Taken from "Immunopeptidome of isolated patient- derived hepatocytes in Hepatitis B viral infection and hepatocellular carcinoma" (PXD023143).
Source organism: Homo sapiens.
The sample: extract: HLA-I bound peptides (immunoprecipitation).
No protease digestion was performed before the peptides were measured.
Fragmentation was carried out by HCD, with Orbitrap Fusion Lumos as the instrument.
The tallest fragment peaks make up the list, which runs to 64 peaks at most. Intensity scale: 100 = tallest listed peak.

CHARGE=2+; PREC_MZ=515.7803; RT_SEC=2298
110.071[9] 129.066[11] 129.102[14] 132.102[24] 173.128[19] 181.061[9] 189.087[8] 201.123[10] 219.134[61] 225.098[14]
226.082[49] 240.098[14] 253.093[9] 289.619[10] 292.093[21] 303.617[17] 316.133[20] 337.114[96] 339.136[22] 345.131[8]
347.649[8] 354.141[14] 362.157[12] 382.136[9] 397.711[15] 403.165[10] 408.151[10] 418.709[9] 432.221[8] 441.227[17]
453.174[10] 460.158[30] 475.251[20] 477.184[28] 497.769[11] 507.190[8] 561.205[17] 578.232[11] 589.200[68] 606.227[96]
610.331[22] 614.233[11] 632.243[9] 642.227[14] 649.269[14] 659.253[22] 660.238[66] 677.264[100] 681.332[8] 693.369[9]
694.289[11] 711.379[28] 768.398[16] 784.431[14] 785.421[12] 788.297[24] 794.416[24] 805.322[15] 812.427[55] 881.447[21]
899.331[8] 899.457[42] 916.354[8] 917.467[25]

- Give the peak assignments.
  y1 132.10, y2 219.13, y8 917.47, b5 610.33, b6 711.38, b7 812.43, b8 899.46, y2-H2O 201.12, b6-H2O 693.37, b7-H2O 794.42, b7-H2O++ 397.71, b8-H2O 881.45, b8-H2O++ 441.23, a7 784.43

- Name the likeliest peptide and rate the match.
  LPRQDTTSI
Conf.: 99%

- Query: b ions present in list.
  b5, b6, b7 and b8.